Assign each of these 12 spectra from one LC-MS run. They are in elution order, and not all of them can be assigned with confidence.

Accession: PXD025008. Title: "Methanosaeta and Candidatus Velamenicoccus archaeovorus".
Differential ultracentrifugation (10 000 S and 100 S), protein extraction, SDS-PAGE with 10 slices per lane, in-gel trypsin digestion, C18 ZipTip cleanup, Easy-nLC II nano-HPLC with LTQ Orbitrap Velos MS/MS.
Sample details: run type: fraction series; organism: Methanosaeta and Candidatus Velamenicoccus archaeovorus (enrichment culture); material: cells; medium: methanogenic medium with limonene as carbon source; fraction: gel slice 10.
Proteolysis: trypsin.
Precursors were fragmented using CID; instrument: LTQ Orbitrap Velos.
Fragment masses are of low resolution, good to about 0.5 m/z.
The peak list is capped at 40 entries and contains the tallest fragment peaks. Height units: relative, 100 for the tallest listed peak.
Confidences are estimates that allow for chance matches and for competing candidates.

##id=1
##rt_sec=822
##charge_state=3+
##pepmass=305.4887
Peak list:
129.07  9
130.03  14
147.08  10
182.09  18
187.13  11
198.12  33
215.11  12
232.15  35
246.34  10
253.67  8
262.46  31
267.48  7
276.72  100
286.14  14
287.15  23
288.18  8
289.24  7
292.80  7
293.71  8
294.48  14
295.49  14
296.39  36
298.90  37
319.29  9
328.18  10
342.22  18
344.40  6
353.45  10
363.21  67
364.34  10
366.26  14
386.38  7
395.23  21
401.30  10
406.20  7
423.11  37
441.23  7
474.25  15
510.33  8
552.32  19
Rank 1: no peptide assigned

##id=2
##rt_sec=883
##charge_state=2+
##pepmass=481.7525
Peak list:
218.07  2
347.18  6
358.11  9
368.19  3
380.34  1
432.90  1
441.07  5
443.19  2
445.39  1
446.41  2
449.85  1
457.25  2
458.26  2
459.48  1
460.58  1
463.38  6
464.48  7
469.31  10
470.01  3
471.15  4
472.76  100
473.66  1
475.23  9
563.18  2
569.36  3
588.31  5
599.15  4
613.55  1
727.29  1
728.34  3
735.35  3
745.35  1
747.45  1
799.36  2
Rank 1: QVM(ox)LQEAK
Estimated confidence: 95%
Calculated monoisotopic mass: 961.4903 Da
Share of listed intensity explained: 67%
Order not fixed by the main ion series: Q1-V2, M3-L4, Q5-E6, A7-K8
Marked peaks: 218.07 = y2+, 358.11 = b3-NH3+, 368.19 = y6++, 457.25 = y4-H2O+, 458.26 = y4-NH3+, 471.15 = b4-NH3+, 472.76 = prec-H2O++, 475.23 = y4+, 728.34 = b6-NH3+, 735.35 = y6+, 745.35 = b6+

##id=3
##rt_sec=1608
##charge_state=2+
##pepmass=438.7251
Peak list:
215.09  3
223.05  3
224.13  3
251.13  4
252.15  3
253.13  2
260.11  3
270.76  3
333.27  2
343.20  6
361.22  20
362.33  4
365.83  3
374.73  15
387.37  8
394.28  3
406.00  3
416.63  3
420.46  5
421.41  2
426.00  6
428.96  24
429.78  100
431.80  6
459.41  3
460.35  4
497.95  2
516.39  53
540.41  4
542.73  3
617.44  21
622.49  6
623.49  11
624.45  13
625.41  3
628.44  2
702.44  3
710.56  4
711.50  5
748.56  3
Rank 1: QMTLPMR
Estimated confidence: 30%
Marked peaks: 260.11 = b2+, 333.27 = a3+, 343.20 = b3-H2O+, 361.22 = b3+, 362.33 = b3+ M+1, 374.73 = y6++, 429.78 = prec-H2O++, 516.39 = y4+, 617.44 = y5+, 702.44 = b6+, 748.56 = y6+

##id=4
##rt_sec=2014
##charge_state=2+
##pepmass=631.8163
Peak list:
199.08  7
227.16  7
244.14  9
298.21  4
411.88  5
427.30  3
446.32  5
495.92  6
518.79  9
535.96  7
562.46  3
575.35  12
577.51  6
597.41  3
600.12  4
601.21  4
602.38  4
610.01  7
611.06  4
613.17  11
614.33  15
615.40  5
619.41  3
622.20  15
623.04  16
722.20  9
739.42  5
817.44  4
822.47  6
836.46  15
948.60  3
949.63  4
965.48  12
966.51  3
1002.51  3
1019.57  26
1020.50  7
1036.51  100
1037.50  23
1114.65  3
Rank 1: no reliable match

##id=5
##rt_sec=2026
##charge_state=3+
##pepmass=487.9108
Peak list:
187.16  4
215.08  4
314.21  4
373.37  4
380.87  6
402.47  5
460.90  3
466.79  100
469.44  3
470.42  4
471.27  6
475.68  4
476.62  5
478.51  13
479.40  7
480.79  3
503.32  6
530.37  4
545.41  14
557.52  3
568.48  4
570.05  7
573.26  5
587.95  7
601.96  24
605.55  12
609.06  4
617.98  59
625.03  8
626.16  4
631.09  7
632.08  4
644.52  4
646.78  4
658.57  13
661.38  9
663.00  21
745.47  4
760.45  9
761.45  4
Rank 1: HDAFM(ox)RADEILK
Estimated confidence: 95%
Calculated monoisotopic mass: 1460.7082 Da
Share of listed intensity explained: 39%
Order not fixed by the main ion series: R6-D8
Marked peaks: 373.37 = y3+, 471.27 = b4+, 480.79 = b8++, 545.41 = b9++, 570.05 = y9++, 601.96 = b10++, 605.55 = y10++, 617.98 = b5+, 658.57 = b11++, 663.00 = y11++

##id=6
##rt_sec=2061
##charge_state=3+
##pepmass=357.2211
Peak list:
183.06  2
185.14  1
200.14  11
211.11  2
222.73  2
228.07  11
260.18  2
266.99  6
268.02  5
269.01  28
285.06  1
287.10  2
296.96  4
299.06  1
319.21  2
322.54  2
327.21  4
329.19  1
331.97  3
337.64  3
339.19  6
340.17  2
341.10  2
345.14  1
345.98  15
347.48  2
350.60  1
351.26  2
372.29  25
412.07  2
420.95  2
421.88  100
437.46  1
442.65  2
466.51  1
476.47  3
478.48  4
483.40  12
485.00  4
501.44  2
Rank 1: NLVGLEIRR
Estimated confidence: 80%
Marked peaks: 200.14 = a2+, 228.07 = b2+, 327.21 = b3+, 372.29 = y6++, 421.88 = y7++, 478.48 = y8++

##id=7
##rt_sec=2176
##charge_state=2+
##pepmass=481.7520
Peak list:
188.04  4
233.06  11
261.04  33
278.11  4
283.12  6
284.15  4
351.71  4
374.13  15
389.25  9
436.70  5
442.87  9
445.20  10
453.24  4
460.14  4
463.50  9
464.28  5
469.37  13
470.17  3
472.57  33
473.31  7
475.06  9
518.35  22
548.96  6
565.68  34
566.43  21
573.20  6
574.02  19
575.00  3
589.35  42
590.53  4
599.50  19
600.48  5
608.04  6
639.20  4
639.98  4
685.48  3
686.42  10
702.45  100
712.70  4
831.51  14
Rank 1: M(ox)IKAEQNL
Estimated confidence: 65%
Marked peaks: 233.06 = a2+, 261.04 = b2+, 351.71 = y6++, 374.13 = y3+, 389.25 = b3+, 460.14 = b4+, 472.57 = prec-H2O++, 574.02 = y5+, 575.00 = y5+ M+1, 589.35 = b5+, 590.53 = b5+ M+1, 685.48 = y6-NH3+, 702.45 = y6+, 831.51 = b7+

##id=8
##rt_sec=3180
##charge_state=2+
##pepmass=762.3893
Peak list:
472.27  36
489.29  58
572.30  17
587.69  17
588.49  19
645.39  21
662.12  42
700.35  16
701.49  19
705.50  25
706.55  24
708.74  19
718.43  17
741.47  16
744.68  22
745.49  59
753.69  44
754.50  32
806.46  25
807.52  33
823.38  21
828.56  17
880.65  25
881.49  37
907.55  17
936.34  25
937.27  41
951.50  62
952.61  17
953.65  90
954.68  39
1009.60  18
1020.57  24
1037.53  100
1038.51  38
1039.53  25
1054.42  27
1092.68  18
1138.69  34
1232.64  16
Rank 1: unknown

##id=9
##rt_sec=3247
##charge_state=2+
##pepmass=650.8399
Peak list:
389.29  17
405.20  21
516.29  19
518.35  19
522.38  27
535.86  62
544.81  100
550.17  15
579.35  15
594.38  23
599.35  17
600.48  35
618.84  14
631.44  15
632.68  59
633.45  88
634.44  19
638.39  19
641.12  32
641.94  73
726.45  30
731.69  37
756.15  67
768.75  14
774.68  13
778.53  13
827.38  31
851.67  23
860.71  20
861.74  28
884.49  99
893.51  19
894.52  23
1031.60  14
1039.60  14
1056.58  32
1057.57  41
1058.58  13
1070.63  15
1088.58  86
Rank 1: no peptide assigned

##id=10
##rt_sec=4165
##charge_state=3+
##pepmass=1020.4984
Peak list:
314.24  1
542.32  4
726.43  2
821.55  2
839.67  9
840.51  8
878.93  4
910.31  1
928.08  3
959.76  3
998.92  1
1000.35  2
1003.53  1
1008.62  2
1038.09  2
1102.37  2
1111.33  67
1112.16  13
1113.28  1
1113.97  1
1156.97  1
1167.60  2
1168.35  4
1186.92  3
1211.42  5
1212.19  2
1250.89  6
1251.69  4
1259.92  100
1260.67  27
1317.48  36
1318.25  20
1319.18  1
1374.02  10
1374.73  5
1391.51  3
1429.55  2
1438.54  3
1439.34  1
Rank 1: AIEIDPSLPSPYYNLGSIYEKEGNFDK
Estimated confidence: 90%
Calculated monoisotopic mass: 3058.4811 Da
Share of listed intensity explained: 66%
Order not fixed by the main ion series: A1-I2, P9-K27
Marked peaks: 314.24 = b3+, 542.32 = b5+, 726.43 = b7+, 821.55 = b8-H2O+, 839.67 = b8+, 1111.33 = y19++, 1211.42 = y21++, 1259.92 = y22++, 1317.48 = y23++, 1374.02 = y24++, 1438.54 = y25++

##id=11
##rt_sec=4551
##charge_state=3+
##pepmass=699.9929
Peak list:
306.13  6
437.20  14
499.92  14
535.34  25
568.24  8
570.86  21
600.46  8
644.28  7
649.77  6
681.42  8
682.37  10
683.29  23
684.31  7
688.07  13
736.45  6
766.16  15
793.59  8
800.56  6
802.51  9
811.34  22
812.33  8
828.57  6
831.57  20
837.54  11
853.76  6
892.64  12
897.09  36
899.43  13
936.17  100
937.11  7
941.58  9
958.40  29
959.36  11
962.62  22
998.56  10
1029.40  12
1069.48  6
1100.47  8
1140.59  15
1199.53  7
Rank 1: no peptide assigned

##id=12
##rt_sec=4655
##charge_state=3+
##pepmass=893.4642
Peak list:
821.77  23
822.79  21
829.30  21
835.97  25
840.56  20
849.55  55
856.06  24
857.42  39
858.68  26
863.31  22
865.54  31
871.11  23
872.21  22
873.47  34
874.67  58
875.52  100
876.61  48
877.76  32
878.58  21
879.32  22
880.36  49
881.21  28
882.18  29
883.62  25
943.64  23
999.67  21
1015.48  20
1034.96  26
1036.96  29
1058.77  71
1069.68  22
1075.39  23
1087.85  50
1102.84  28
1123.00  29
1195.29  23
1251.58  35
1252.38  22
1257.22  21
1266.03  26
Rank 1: unknown